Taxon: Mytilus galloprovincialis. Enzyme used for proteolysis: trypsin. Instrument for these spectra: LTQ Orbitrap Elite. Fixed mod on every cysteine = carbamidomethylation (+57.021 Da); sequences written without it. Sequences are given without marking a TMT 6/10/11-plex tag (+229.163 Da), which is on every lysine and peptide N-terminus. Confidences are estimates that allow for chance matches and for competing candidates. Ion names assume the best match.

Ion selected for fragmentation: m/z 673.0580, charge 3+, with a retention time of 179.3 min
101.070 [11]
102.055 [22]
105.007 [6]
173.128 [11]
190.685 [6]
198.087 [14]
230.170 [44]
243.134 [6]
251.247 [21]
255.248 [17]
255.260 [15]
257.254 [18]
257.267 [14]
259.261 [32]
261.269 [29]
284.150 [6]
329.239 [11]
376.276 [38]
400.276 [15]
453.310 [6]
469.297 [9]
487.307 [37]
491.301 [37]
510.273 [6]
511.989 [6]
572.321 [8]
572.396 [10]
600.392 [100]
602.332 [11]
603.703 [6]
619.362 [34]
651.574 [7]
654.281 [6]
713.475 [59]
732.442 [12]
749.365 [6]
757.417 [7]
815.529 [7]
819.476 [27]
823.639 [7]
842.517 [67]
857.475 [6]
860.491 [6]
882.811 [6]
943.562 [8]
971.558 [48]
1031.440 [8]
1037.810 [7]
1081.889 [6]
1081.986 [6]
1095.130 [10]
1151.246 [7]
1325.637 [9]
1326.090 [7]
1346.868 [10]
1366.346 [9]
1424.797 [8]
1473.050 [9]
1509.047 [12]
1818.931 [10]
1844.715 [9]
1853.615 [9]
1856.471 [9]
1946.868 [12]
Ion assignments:
* 376.28 = y1 +K
* 491.30 = y2 +D
* 619.36 = y3 +Q
* 732.44 = y4 +L
* 819.48 = y5 +S
* 329.24 = b1 +V
* 400.28 = b2 +A
* 487.31 = b3 +S
* 600.39 = b4 +I
* 713.48 = b5 +L
* 842.52 = b6 +E
* 971.56 = b7 +E
* 602.33 = y3-NH3
* 757.42 = y11-NH3^2+
* 469.30 = b3-H2O
* 572.40 = a4
* 943.56 = a7
* 243.13 = int LE
* 101.07 = Imm-Q
* 102.06 = Imm-E
* 230.17 = cleaved tag
Potential peptides:
1. VASILEEVQSLQDK (prob. 99%)
Modified residues: only the fixed ones; Formula: C83[13C]8H155N19[15N]2O29; Precursor error: +0.6 ppm; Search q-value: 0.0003; Protein: Dolichyl-diphosphooligosaccharide--protein glycosyltransferase subunit 1 (MGAL_10B066712, A0A8B6DCU4); Neutral mass: 2016.152 Da